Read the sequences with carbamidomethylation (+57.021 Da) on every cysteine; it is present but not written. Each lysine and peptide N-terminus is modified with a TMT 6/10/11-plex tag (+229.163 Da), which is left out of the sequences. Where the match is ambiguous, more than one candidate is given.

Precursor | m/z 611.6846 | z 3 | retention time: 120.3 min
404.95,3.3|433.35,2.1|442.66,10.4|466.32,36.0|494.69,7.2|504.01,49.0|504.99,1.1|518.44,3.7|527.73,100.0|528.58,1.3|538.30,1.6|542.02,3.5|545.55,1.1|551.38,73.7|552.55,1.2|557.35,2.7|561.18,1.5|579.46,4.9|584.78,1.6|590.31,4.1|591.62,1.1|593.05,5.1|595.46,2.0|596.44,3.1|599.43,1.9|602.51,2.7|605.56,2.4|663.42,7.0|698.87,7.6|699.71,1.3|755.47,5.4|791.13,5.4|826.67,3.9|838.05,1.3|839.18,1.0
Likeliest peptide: KGVTACHIALAAY
Match confidence: 90%
Elemental formula: C77[13C]8H139N19[15N]2O21S | Calculated mass: 1832.0384 Da | Bonds covered: 6 of 12 | Source protein: Thiosulfate sulfurtransferase (Tst, P24329) | Location: 250-262 | Protein's organism: Rattus norvegicus | Measured neutral mass: 1832.032 Da | Termini: one end was not made by the enzyme
Interpreted peaks: 595.46: y11++, 663.42: b8++, 442.66: b8+++, 698.87: b9++, 466.32: b9+++, 755.47: b10++, 504.01: b10+++, 791.13: b11++, 527.73: b11+++, 551.38: b12+++

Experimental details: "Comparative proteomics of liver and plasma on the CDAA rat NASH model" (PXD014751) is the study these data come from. The specimen is from Rattus norvegicus. Conditions of this sample: strain: Han Wistar (RjHan:WI); time: 12 weeks on diet; diet: CDAA and CSAA animals mixed in one TMT plex. The proteins had been digested by trypsin. The spectra come from Orbitrap Fusion Lumos, and fragmentation was by CID. Fragment masses are of low resolution, good to about 0.5 m/z.